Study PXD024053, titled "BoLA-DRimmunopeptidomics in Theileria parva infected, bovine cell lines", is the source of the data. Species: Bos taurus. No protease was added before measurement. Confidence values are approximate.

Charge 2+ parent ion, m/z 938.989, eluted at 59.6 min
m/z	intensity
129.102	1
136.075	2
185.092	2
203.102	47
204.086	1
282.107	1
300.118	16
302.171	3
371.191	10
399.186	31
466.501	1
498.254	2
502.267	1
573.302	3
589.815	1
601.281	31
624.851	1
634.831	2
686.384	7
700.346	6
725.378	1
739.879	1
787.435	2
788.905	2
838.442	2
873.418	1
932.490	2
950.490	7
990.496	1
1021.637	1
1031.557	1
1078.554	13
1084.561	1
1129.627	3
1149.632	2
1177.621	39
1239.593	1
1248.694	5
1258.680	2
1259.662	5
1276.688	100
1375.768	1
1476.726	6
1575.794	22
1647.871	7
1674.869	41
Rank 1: FPEKAITYQVVPSDVPS, probability 99%
Calculated monoisotopic mass: 1875.9618 Da
Share of listed intensity explained: 89%
Backbone bonds with an ion: 10 of 16
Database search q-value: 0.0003
Protein: Eukaryotic translation initiation factor 2A (EIF2A, A0AAA9SB04)
Residues: 421-437
Measured neutral mass: 1875.963 Da
Residues whose order the peaks leave open: F1-K4, P12-D14, P16-S17
Peak assignments:
203.10 → y2
302.17 → y3
601.28 → y6
700.35 → y7
502.27 → b4
573.30 → b5
686.38 → b6
787.44 → b7
950.49 → b8
1078.55 → b9
1177.62 → b10
1276.69 → b11
1575.79 → b14
1674.87 → b15
185.09 → y2-H2O
399.19 → y4-H2O
932.49 → b8-H2O
1258.68 → b11-H2O
1259.66 → b11-NH3
1149.63 → a10
1248.69 → a11
282.11 → int. PSD-H2O
300.12 → int. PSD
136.08 → Y immonium